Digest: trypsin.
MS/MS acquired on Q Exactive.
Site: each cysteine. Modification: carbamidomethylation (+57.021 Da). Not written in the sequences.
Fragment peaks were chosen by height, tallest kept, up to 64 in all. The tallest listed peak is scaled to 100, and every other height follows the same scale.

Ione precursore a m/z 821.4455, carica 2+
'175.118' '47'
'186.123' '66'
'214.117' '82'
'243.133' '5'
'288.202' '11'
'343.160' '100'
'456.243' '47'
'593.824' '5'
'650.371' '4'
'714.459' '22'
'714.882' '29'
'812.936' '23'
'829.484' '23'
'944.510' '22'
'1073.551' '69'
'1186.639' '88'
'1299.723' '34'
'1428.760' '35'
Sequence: NVEIIEDDKQGIIR, confident
Formula: C70H120N20O25
Calculated monoisotopic mass: 1640.8733 Da
Mass error: +1.9 ppm
Bond coverage: 9 of 13
Neutral mass: 1640.876 Da
Order taken from the database: N1-V2, K9-I12
Identified fragments: y1 (175.118), a2 (186.123), b2 (214.117), int EI (243.133), y2 (288.202), b3 (343.160), b4 (456.243), y10++ (593.824), y11++ (650.371), y6 (714.459), y12++ (714.882), y7 (829.484), y8 (944.510), y9 (1073.551), y10 (1186.639), y11 (1299.723), y12 (1428.760)